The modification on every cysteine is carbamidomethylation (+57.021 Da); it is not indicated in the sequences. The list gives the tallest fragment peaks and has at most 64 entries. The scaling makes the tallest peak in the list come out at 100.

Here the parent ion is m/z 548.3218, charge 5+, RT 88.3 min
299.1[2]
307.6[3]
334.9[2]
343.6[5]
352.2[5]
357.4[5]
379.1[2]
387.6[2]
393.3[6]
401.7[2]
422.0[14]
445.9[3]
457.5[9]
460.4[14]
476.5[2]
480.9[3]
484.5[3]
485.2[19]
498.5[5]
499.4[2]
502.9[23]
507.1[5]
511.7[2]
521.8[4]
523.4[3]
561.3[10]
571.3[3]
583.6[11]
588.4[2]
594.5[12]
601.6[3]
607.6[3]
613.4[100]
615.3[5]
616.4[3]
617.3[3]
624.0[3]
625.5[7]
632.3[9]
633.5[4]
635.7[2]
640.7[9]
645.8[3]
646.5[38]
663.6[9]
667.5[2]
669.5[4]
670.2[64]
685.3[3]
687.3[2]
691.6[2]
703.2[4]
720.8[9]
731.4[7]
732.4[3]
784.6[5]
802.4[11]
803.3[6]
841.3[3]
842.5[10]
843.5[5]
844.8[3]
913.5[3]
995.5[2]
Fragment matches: y9 = 842.5, y9^2 = 422.0, y10 +A = 913.5, y15^2 = 720.8, y17^3 +IK = 561.3, y19^3 +GV = 613.4, y20^3 +V = 646.5, y21^3 +A = 670.2, b5 = 632.3, b6 +V = 731.4, b7 +A = 802.4, b13^3 or y10^2 = 457.5, b6 iso1 = 732.4, b7 iso1 = 803.3, y9 iso1 = 843.5
Putative peptide: DMRQTVAVGVIKAVEKVAPGAAKVTKA [0.99]
Mods: none | Calculated mass: 2736.5684 Da | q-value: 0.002 | Observed mass: 2736.573 Da | Order taken from the database: D1-T5, G9-V10, I11-K12, A13-V17, P19-A27

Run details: Organism(s): Schizosaccharomyces pombe OY26. Recorded for this sample: strain: oy26; material: whole cell lysate; extract: in-gel digest with AspN. Digestion: Asp-N. Precursors were fragmented using CID; instrument: LTQ Orbitrap Elite. Expect fragment mass errors of up to 0.5 m/z.